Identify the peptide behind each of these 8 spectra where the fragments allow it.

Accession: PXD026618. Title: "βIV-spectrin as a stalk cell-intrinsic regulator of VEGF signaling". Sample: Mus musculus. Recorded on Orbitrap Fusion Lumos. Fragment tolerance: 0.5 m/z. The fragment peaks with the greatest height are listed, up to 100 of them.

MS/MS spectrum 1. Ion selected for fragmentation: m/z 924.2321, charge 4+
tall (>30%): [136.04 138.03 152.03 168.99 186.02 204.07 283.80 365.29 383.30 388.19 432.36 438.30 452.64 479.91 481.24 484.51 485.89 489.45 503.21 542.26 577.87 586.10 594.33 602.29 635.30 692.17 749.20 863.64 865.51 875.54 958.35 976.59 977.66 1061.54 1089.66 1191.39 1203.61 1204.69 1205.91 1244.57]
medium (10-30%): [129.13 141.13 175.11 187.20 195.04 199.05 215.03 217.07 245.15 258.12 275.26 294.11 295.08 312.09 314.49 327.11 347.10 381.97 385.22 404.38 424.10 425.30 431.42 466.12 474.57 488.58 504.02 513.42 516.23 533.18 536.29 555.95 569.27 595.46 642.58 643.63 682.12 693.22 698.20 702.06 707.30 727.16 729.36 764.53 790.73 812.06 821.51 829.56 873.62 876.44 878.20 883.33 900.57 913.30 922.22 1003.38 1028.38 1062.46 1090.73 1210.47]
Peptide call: RKPVLPALTINPTIAEGPS[+79.9663]PTSEGASEANLVDLQK
Probability: 0.45
Close rivals: RKPVLPALTINPT[+79.9663]IAEGPSPTSEGASEANLVDLQK 0.25; RKPVLPALTINPTIAEGPSPTS[+79.9663]EGASEANLVDLQK 0.15; RKPVLPALTINPTIAEGPSPT[+79.9663]SEGASEANLVDLQK 0.10
Same sequence; the site is what is uncertain.
Ion assignments for the leading candidate: y2+ (275.26), y2++ (138.03), y3+ (388.19), y4+ (503.21), y5+ (602.29), y7+ (829.56), y8+ (900.57), y12+ (1244.57), b4+ (481.24), b5+ (594.33), b7++ (381.97), b8+ (875.54), b8++ (438.30), b9+ (976.59), b10+ (1089.66), b11+ (1203.61), y2-NH3+ (258.12), y4+ isotope (504.02), b8+ isotope (876.44), b11+ isotope (1204.69)

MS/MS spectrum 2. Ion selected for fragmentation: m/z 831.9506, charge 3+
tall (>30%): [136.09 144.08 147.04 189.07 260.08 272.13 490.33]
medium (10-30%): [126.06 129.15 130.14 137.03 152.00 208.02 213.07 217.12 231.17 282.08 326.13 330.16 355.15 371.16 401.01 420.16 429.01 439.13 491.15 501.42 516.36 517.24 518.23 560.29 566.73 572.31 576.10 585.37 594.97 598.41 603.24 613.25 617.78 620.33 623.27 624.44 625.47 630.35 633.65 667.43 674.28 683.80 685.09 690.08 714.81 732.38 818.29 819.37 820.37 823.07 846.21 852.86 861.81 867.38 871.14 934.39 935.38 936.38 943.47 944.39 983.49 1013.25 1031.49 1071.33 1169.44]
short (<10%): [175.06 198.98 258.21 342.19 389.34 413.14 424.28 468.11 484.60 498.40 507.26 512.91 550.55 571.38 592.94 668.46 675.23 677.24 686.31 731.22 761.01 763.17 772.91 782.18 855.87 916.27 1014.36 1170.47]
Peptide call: DTYS[+79.9663]DRS[+79.9663]GS[+79.9663]SS[+79.9663]PDSEITELK
Probability: 0.30
Close rivals: DTYS[+79.9663]DRS[+79.9663]GSS[+79.9663]S[+79.9663]PDSEITELK 0.20; DTYS[+79.9663]DRSGS[+79.9663]S[+79.9663]S[+79.9663]PDSEITELK 0.15; DTYS[+79.9663]DRS[+79.9663]GS[+79.9663]S[+79.9663]SPDSEITELK 0.05; other 0.30
Same sequence; the site is what is uncertain.
Ion assignments for the leading candidate: y1+ (147.04), y2+ (260.08), y4+ (490.33), y5+ (603.24), y6+ (732.38), y7+ (819.37), y8+ (934.39), y9+ (1031.49), b6+ (818.29), y3-H2O+ (371.16), b2-H2O+ (198.98), a2+ (189.07), immonium Y (136.09), y4+ isotope (491.15)

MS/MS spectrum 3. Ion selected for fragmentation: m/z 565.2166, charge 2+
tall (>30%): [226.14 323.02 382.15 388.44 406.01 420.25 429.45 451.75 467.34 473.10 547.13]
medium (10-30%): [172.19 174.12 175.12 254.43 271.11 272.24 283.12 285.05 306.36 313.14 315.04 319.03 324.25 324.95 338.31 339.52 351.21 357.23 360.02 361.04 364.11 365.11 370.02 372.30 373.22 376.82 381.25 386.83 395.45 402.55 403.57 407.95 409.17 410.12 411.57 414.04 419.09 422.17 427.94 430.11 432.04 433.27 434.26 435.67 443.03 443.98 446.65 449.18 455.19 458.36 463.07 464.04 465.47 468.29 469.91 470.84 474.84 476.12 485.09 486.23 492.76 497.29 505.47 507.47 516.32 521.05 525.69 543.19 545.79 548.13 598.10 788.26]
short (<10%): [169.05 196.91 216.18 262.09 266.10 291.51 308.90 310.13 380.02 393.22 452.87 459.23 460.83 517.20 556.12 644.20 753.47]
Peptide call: SSS[+79.9663]GSTHSGSR
Probability: 0.40
Close rivals: SSSGS[+79.9663]THSGSR 0.30; S[+79.9663]SSGSTHSGSR 0.15; SS[+79.9663]SGSTHSGSR 0.10
Same sequence; the site is what is uncertain.
Ion assignments for the leading candidate: y2+ (262.09), y3+ (319.03), y4+ (406.01), y5+ (543.19), y6+ (644.20), y6++ (323.02), y8+ (788.26), b10-H3PO4++ or y9-H3PO4++ (429.45), p-H2O++ (556.12)

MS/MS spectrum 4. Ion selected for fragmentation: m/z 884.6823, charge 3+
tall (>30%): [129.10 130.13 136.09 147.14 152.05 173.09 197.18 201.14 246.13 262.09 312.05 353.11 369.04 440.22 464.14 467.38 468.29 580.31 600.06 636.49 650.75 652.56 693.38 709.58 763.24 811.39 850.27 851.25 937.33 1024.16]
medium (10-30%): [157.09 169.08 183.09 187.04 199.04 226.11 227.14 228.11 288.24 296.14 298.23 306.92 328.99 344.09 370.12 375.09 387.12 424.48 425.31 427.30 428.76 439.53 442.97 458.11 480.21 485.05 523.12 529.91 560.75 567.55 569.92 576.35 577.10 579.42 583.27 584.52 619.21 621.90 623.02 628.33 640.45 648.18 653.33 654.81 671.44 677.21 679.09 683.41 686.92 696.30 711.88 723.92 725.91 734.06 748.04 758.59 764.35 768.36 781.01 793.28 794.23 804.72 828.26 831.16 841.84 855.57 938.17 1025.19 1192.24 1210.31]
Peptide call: EALGNLTELNSSDGESSSDS[+79.9663]DSDDK
Probability: 0.65
Close rivals: EALGNLTELNSSDGESSS[+79.9663]DSDSDDK 0.20
Same sequence; the site is what is uncertain.
Ion assignments for the leading candidate: y1+ (147.14), y2+ (262.09), y4+ (464.14), y12++ (654.81), b2+ (201.14), b5+ (485.05), b8+ (828.26), y1-H2O+ (129.10), y6-H3PO4+ (648.18), y7-H3PO4+ (763.24), y8-H3PO4+ (850.27), y9-H3PO4+ (937.33), b2-H2O+ (183.09), b3-H2O+ (296.14), b4-H2O+ (353.11), b6-H2O+ (580.31), a2+ (173.09), y7-H3PO4+ isotope (764.35), y8-H3PO4+ isotope (851.25), y9-H3PO4+ isotope (938.17)

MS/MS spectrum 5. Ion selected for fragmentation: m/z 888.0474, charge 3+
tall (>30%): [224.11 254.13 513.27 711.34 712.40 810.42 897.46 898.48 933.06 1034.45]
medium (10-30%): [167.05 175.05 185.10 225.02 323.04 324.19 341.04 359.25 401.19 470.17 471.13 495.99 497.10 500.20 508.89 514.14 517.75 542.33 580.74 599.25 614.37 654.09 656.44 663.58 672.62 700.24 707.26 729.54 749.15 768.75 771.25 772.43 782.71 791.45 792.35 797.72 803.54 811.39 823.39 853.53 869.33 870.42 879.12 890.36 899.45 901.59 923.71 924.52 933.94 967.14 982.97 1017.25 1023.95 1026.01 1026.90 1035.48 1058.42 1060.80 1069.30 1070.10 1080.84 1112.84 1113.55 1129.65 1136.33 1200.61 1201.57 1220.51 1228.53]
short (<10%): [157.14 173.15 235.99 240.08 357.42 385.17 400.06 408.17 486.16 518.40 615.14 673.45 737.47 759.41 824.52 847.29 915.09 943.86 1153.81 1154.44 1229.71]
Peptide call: unassigned

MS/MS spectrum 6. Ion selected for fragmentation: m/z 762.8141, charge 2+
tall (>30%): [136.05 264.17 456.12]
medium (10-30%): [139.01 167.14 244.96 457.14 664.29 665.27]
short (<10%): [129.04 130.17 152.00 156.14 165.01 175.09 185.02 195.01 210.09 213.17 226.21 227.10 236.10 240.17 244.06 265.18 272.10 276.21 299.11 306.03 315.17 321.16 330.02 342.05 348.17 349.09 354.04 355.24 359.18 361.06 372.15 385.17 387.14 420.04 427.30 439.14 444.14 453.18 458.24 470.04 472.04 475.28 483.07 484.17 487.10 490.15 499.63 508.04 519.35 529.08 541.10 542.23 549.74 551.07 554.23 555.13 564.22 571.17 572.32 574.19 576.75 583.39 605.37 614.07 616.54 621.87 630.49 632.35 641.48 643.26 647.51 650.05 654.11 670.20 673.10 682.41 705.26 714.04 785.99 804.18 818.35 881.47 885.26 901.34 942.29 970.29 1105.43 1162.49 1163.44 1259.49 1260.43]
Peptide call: S[+79.9663]PPGYGAQDDPPSR with an M+1 precursor
Probability: 0.99
Ion assignments: y1+ (175.09), y3+ (359.18), y4+ (456.12), y5+ (571.17), y8+ (885.26), y9+ (942.29), y10+ (1105.43), y11+ (1162.49), y12+ (1259.49), y2-H2O+ (244.06), y2-NH3+ (244.96), y4-NH3+ (439.14), b2-H3PO4+ (167.14), b3-H3PO4+ (264.17), b4-H3PO4+ (321.16), b5-H3PO4+ (484.17), b5-H2O+ (564.22), b6-H3PO4+ (541.10), b10-H3PO4+ (970.29), immonium Y (136.05), y4+ isotope (457.14), y12+ isotope (1260.43)

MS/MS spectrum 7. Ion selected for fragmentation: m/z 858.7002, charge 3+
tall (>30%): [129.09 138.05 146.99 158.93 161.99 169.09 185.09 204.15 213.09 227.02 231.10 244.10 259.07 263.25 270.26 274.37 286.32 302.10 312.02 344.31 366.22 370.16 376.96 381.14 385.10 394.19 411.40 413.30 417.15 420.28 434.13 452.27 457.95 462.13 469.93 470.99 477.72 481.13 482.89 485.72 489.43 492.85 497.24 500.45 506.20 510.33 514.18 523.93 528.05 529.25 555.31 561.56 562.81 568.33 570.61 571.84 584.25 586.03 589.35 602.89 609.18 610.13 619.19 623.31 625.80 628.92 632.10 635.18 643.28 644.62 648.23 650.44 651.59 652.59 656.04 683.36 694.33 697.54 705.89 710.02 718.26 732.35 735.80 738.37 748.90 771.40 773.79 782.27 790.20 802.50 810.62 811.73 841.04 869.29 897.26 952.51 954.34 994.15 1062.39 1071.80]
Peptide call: EPSGQPEDS[+79.9663]PEAETSTLDVFTEK with an M+1 precursor
Probability: 0.35
Close rivals: EPS[+79.9663]GQPEDSPEAETSTLDVFTEK with an M+1 precursor 0.35; EPSGQPEDSPEAETS[+79.9663]TLDVFTEK with an M+1 precursor 0.10; EPSGQPEDSPEAET[+79.9663]STLDVFTEK with an M+1 precursor 0.05; other 0.15
Same sequence; the site is what is uncertain.
Ion assignments for the leading candidate: y1+ (146.99), y3+ (376.96), y5+ (623.31), y6+ (738.37), y8+ (952.51), y11++ (635.18), b2+ (227.02)

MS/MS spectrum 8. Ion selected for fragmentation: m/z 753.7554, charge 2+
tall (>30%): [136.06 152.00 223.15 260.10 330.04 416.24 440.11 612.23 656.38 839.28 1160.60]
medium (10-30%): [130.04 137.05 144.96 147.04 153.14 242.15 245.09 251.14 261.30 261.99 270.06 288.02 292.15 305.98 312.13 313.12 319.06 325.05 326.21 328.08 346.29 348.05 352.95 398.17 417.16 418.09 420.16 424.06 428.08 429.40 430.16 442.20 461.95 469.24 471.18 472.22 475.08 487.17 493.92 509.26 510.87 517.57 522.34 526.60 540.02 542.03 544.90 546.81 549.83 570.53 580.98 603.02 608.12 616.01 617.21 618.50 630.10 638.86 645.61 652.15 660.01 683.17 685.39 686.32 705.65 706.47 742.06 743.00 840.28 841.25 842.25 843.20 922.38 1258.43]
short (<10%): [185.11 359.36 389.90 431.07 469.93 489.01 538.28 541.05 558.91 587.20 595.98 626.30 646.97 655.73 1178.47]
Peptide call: SGDET[+79.9663]PGS[+79.9663]EAPGDK
Probability: 0.95
Ion assignments: y1+ (147.04), y2+ (261.99), y3+ (319.06), y4+ (416.24), y5+ (487.17), b2+ (144.96), b3+ (260.10), y1-NH3+ (130.04), y2-NH3+ (245.09), y4-H2O+ (398.17), y7-H3PO4+ (685.39), y9-H3PO4+ (839.28), b3-H2O+ (242.15), b7-H3PO4+ (626.30), b9-H3PO4+ (922.38), a5+ (542.03), y5-H2O+ or y9++ (469.24), y4+ isotope (417.16), y7-H3PO4+ isotope (686.32)